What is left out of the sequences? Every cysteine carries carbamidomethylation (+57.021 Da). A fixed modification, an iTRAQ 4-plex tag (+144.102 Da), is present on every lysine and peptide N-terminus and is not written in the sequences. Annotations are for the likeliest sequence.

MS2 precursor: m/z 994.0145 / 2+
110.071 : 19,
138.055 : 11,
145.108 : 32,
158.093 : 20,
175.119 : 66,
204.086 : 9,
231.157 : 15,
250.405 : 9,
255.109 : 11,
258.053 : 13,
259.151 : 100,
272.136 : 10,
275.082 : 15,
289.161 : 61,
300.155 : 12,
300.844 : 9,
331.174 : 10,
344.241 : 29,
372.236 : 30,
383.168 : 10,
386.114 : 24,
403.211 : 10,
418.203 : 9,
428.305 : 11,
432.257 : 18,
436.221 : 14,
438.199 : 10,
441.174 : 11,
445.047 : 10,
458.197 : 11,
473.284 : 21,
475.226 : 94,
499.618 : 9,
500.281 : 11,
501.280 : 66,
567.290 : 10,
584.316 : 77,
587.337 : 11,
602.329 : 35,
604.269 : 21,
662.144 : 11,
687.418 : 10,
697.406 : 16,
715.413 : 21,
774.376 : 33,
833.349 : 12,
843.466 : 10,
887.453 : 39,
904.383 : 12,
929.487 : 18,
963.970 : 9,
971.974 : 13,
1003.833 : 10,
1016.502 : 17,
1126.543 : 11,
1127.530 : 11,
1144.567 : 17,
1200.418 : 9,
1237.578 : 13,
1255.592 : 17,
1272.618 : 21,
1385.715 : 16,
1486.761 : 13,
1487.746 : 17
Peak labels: y(1) = 175.119, y(2) = 289.161, y(3) = 418.203, y(4) = 475.226, y(5) = 604.269, y(7) = 774.376, y(8) = 887.453, y(9) = 1016.502, y(10) = 1144.567, y(11) = 1272.618, y(12) = 1385.715, y(13) = 1486.761, b(1) = 259.151, b(2) = 372.236, b(3) = 501.280, b(4) = 602.329, b(5) = 715.413, b(6) = 843.466, y(1)-NH3 = 158.093, y(2)-NH3 = 272.136, y(4)-NH3 = 458.197, y(10)-H2O = 1126.543, y(10)-NH3 = 1127.530, y(11)-NH3 = 1255.592, b(4)-H2O = 584.316, b(5)-H2O = 697.406, a(1) = 231.157, a(2) = 344.241, a(3) = 473.284, a(5) = 687.418, int ELG = 300.155, whole tag = 145.108
Proposed peptide: NLETLQQELGIEGENR, 99%
Modifications: only the fixed ones | Elemental formula: C80[13C]3H139N24[15N]O31 | Theoretical neutral mass: 1986.0140 Da | Backbone bonds with an ion: 14 of 15 | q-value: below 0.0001 | From protein: Mitochondrial inner membrane m-AAA protease component AFG3L2 (Afg3l2, Q8JZQ2) | Location: 224-239 | Organism: Mus musculus | Measured neutral mass: 1986.014 Da | Order not shown by the fragments: G10-I11

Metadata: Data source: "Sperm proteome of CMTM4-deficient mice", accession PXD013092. The sample material stems from Mus musculus. Pooled sperm proteins reduced with DTT, alkylated with iodoacetamide, trypsin digested overnight, iTRAQ labelled; analysed on a Q Exactive. Experimental condition: material: sperm; itraq mix: Cmtm4 knockout and wild type. Digested with trypsin. The data come from Q Exactive.